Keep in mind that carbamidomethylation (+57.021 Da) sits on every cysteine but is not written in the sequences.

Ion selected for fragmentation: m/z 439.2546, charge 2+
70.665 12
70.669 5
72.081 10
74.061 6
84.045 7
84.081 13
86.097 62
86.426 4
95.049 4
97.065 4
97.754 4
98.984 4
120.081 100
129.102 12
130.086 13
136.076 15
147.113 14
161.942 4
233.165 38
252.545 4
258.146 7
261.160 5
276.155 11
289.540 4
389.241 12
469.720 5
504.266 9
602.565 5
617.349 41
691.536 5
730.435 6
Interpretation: FLIDLEK [0.50]; FLLDLEK [0.50]
Mass alone cannot separate the I and L versions.
Fragment matches, taking the likeliest candidate: 120.081 imm. F, 86.097 imm. L/I, 617.349 y5, 233.165 a2, 147.113 y1, 130.086 y1-NH3, 84.081 imm. K-NH3, 129.102 y1-H2O, 389.241 y3, 276.155 y2, 504.266 y4, 84.045 imm. E-H2O, 258.146 y2-H2O, 730.435 y6, 261.160 b2

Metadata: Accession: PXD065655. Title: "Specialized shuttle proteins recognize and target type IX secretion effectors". Source organism: Flavobacterium johnsoniae. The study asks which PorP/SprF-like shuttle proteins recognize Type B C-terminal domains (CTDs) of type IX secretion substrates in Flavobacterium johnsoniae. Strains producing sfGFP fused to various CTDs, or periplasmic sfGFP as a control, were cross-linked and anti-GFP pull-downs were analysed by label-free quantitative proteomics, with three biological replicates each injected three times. Proteolysis: trypsin. The instrument in this experiment was Q Exactive Plus. The software merged each recognised isotope cluster into one peak at charge 1.